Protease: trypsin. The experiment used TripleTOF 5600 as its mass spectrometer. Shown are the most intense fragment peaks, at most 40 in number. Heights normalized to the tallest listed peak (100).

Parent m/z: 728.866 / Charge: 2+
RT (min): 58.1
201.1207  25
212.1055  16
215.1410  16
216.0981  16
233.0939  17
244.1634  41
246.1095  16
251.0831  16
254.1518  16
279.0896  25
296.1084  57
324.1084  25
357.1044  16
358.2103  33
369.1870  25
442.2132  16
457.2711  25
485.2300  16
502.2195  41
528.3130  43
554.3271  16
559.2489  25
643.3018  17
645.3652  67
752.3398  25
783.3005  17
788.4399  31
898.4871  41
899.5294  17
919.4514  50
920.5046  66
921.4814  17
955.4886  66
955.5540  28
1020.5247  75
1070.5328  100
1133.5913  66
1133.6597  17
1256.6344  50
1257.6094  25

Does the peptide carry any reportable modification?
Yes, modified as follows: carbamidomethylation on C8.

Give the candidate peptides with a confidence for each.
VTWDGPLC[Carbamidomethyl]AVNPK
Assignment confidence: near certain

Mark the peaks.
1070.53 → y10
955.49 → y9
528.31 → y5
244.16 → y2
898.49 → y8
358.21 → y3
201.12 → b2
369.19 → b3-H2O
457.27 → y4
559.25 → b5
442.21 → internal-PLC[Carbamidomethyl]A

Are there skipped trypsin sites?
There are none.

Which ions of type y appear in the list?
y2, y3, y4, y5, y8, y9 and y10.

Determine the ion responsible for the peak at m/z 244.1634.
m/z 244.1634 represents y2, namely the last 2 residues (PK), charge 1+.

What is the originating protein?
Coronin (GSONMT00067195001, A0A060W558), residues 35 to 47 (other genes whose proteins hold it: 2).